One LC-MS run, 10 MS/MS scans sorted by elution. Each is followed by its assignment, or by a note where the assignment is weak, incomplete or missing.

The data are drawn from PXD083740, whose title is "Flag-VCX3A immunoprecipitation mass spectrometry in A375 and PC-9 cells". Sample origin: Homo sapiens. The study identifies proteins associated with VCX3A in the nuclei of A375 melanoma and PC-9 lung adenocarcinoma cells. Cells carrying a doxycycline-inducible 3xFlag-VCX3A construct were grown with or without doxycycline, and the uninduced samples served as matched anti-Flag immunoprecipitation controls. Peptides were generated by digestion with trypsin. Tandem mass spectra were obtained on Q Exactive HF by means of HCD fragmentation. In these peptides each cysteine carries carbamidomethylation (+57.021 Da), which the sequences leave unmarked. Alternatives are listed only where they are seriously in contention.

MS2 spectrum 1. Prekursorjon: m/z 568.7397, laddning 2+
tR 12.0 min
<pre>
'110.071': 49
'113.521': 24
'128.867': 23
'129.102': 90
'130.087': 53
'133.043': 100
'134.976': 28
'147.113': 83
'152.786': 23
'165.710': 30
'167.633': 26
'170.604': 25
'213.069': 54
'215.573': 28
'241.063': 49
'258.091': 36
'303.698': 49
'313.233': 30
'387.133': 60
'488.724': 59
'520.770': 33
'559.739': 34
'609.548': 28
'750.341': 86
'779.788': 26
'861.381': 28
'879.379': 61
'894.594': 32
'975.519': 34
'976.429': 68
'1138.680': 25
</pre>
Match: CPECENSLK
Reliability: confident, 99%
Other contenders: none found
Cleavages seen: 4 of 8
Peaks accounted for: 133.04 a1, 129.10 y1-H2O, 750.34 y6, 147.11 y1, 976.43 y8, 879.38 y7, 387.13 b3, 488.72 y8(2+), 130.09 y1-NH3, 258.09 b2, 559.74 precursor-H2O(2+), 861.38 y7-H2O

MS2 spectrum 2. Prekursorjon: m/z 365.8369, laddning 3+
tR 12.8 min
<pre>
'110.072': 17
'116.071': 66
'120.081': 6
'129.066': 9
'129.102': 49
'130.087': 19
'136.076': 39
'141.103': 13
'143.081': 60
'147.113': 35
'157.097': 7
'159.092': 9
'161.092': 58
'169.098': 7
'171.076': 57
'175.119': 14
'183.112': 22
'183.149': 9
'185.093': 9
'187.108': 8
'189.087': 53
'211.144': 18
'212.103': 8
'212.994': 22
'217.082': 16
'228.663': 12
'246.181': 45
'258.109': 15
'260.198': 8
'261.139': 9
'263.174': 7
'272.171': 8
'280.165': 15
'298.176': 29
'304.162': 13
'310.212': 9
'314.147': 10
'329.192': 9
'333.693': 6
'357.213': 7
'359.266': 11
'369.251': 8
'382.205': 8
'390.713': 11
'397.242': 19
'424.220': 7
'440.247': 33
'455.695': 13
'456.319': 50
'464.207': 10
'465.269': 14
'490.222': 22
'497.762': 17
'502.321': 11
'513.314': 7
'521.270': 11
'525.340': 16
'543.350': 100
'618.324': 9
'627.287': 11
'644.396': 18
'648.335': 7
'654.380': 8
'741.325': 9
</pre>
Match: APWNHGEER
Reliability: fairly confident, 90%
Other contenders: none found
Cleavages seen: 6 of 8
Peaks accounted for: 490.22 y4, 110.07 imm H, 175.12 y1, 455.70 y7-NH3(2+), 304.16 y2, 141.10 a2, 627.29 y5, 464.21 y7(2+), 314.15 y5(2+), 741.33 y6, 159.09 imm W, 169.10 b2

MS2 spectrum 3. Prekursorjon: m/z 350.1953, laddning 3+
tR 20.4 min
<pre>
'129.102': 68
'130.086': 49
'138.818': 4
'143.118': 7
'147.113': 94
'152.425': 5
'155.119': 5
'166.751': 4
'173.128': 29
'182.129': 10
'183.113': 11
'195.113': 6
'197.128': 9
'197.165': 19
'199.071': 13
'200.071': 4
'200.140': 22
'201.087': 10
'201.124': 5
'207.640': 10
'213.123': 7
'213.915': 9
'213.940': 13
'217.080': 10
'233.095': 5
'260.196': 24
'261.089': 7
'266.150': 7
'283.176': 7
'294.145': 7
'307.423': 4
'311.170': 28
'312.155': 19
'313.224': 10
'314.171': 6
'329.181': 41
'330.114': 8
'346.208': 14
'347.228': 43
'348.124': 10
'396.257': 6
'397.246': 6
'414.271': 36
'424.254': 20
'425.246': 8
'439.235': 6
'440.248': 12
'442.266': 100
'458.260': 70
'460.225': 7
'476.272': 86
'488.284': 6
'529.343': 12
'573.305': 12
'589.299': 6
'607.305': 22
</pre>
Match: KAEIMESIK
Reliability: confident, 99%
Other contenders: none found
Cleavages seen: 7 of 8
Peaks accounted for: 442.27 b4, 147.11 y1, 476.27 y4, 458.26 y4-H2O, 129.10 y1-H2O, 130.09 y1-NH3, 347.23 y3, 329.18 b3, 414.27 a4, 173.13 internal-SI-CO, 311.17 b3-H2O, 260.20 y2, 200.14 b2, 607.31 y5, 424.25 b4-H2O, 312.16 b3-NH3, 199.07 internal-ES-H2O, 573.31 b5, 183.11 b2-NH3, 182.13 b2-H2O, 217.08 internal-ES, 201.09 internal-AE, 348.12 internal-MES, 330.11 internal-MES-H2O, 261.09 internal-ME, 213.12 b4-NH3(2+), 314.17 internal-AEI, 589.30 y5-H2O, 201.12 internal-SI, 233.10 internal-ME-CO

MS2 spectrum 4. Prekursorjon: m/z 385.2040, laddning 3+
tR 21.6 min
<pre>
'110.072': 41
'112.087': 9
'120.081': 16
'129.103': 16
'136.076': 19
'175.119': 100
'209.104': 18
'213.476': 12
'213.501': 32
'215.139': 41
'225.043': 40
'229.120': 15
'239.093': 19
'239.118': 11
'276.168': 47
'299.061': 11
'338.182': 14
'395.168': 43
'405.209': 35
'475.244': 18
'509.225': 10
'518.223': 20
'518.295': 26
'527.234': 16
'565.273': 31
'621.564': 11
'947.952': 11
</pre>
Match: HAADLGALETR
Reliability: confident, 99%
Other contenders: none found
Cleavages seen: 7 of 10
Peaks accounted for: 175.12 y1, 276.17 y2, 395.17 b4, 110.07 imm H, 405.21 y3, 565.27 b6, 518.30 y4, 209.10 b2, 229.12 internal-DL, 112.09 imm R-NH3

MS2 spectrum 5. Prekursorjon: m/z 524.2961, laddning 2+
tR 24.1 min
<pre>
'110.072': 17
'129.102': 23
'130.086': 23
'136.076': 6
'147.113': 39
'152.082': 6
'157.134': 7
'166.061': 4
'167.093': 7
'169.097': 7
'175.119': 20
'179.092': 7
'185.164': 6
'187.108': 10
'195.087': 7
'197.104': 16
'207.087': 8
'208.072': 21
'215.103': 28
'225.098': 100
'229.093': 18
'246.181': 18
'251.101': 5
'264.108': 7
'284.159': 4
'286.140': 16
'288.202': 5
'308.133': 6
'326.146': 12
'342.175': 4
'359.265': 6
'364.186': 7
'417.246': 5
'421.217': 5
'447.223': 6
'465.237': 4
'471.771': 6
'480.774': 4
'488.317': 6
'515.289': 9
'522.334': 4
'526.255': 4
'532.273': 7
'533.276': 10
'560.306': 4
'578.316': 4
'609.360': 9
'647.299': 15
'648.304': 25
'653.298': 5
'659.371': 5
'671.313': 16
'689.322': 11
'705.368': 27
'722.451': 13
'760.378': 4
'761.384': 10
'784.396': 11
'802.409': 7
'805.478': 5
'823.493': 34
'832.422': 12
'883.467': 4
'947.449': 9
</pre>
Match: SHTLSYLVK
Reliability: confident, 99%
Other contenders: none found
Cleavages seen: 8 of 8
Peaks accounted for: 225.10 b2, 147.11 y1, 823.49 y7, 129.10 y1-H2O, 130.09 y1-NH3, 246.18 y2, 110.07 imm H, 197.10 a2, 671.31 b6-H2O, 722.45 y6, 326.15 b3, 689.32 b6, 784.40 b7-H2O, 515.29 precursor-H2O(2+), 609.36 y5, 207.09 b2-H2O, 364.19 internal-LSY, 802.41 b7, 471.77 y8-H2O(2+), 308.13 b3-H2O, 359.27 y3, 136.08 imm Y, 805.48 y7-H2O, 251.10 internal-SY, 421.22 b4-H2O, 522.33 y4, 480.77 y8(2+), 465.24 internal-TLSY, 883.47 b8-H2O

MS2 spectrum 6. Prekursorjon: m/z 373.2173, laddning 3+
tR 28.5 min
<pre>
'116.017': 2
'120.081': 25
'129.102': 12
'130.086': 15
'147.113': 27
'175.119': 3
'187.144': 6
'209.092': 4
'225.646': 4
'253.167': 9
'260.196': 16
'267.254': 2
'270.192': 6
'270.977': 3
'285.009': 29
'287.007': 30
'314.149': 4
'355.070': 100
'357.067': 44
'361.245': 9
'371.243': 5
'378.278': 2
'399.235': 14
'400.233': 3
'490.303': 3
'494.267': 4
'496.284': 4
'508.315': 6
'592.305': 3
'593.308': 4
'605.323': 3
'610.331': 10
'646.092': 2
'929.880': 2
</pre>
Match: LREPNFTLK
Reliability: confident, 99%
Other contenders: none found
Cleavages seen: 7 of 8
Peaks accounted for: 147.11 y1, 120.08 imm F, 260.20 y2, 130.09 y1-NH3, 399.24 b3, 129.10 y1-H2O, 610.33 b5, 253.17 b2-NH3, 361.25 y3, 508.32 y4, 270.19 b2, 371.24 a3, 494.27 y8-NH3(2+), 496.28 b4, 593.31 b5-NH3, 490.30 y4-H2O, 605.32 y5-NH3

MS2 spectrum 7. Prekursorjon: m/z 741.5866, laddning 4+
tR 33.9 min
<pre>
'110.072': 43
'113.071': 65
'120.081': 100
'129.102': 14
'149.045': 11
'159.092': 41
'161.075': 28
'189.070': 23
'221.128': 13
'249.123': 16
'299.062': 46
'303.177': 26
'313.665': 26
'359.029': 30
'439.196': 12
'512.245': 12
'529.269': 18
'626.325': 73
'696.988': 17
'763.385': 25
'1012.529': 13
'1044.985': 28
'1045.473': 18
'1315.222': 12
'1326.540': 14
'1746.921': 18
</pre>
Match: GMFTVSDHPPEQHGMFTVSDHPPEQR
Reliability: tentative, 60%
Other contenders: none found
Peaks accounted for: 120.08 imm F, 626.33 y5, 110.07 imm H, 1044.99 y18(2+), 161.08 a2, 313.67 y5(2+), 303.18 y2, 763.39 y6, 189.07 b2, 529.27 y4, 696.99 y18(3+), 249.12 internal-FT, 221.13 internal-FT-CO, 439.20 internal-VSDH, 512.25 y4-NH3

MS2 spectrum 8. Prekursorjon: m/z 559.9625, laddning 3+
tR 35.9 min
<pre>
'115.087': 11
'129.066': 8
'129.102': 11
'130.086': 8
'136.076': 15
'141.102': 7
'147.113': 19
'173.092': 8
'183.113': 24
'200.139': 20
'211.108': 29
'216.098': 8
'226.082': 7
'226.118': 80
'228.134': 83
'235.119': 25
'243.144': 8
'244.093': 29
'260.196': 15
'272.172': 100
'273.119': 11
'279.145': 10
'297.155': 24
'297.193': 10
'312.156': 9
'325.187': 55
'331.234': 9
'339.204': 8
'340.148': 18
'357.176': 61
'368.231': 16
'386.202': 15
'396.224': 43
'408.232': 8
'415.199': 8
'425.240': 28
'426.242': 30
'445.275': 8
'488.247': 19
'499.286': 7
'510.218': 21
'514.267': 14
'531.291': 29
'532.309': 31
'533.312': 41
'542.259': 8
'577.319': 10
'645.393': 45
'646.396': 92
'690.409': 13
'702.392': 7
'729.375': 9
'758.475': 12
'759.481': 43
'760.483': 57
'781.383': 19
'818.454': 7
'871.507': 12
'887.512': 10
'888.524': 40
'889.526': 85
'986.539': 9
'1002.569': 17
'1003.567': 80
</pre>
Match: KETELQMQLTESLK
Reliability: fairly confident, 90%
Other contenders: none found
Cleavages seen: 6 of 13
Peaks accounted for: 147.11 y1, 260.20 y2, 690.41 y6, 129.10 y1-H2O, 577.32 y5, 729.38 b6, 130.09 y1-NH3, 818.45 y7

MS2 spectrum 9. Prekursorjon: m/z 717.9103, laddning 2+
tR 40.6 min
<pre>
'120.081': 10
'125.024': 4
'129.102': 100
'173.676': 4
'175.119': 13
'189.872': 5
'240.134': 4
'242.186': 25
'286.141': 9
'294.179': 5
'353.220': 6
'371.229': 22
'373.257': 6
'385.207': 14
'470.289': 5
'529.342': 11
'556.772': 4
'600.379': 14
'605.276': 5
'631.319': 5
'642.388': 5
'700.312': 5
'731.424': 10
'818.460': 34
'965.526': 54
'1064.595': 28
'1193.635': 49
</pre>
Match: LKEVFSMAGVVVR
Reliability: confident, 99%
Other contenders: none found
Cleavages seen: 9 of 12
Peaks accounted for: 965.53 y9, 1193.64 y11, 818.46 y8, 1064.60 y10, 242.19 b2, 371.23 b3, 600.38 y6, 175.12 y1, 529.34 y5, 120.08 imm F, 731.42 y7, 353.22 b3-H2O, 373.26 y3, 470.29 b4

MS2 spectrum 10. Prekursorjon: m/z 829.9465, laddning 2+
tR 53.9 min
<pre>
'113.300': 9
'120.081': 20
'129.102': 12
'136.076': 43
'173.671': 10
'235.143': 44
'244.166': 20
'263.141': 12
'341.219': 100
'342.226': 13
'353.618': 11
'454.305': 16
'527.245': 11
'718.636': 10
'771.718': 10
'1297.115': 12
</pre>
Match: VYTGFLDYFVLPPK
Reliability: fairly confident, 90%
Other contenders: none found
Cleavages seen: 4 of 13
Peaks accounted for: 341.22 y3, 235.14 a2, 136.08 imm Y, 244.17 y2, 120.08 imm F, 454.31 y4, 263.14 b2, 129.10 y1-H2O